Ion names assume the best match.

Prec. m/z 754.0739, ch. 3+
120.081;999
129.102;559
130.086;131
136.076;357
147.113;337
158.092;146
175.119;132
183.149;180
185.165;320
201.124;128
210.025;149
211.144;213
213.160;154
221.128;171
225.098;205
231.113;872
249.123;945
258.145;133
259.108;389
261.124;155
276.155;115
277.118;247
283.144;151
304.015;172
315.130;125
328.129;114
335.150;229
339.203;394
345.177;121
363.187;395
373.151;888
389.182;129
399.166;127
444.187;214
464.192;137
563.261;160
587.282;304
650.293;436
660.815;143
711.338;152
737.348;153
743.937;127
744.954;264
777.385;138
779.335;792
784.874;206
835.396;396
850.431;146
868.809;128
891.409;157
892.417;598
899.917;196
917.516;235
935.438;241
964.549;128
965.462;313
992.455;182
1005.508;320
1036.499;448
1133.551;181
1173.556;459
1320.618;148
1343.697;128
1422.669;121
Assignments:
120.081,Imm-F
158.092,y1-NH3
175.119,y1
335.150,y2
339.203,internal PLQ
345.177,internal KES
464.192,y3
563.261,y4
650.293,y5
779.335,y6
892.417,y7
917.516,b8
1005.508,y8
1133.551,y9
1343.697,y11
Putative peptide: FKESLVNVPLQLIESVEC(cam)R, probability 98%
Modified residues: carbamidomethylation on C18
Formula: C100H166N26O31S
Monoisotopic mass: 2259.1933 Da
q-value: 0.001
Source protein: Phosphatidylinositol-3,5-bisphosphate 3-phosphatase MTMR3 (MTMR3, Q13615)
Location: 64-82
Probably co-isolated: EFNAETFTFHADIC(cam)TLSEK (3+, m/z 754.01): y1 147.113, y2 276.155, b2 277.118, y3 363.187, y6 737.348, y7 850.431, y8 965.462, y9 1036.499, y10 1173.556, y11 1320.618

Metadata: The sample was sourced from Homo sapiens. Conditions of this sample: material: oocyte (single cell); time: metaphase II; treatment: in vivo maturation. The sample was digested using trypsin. Acquisition details: instrument Q Exactive HF, fragmentation HCD.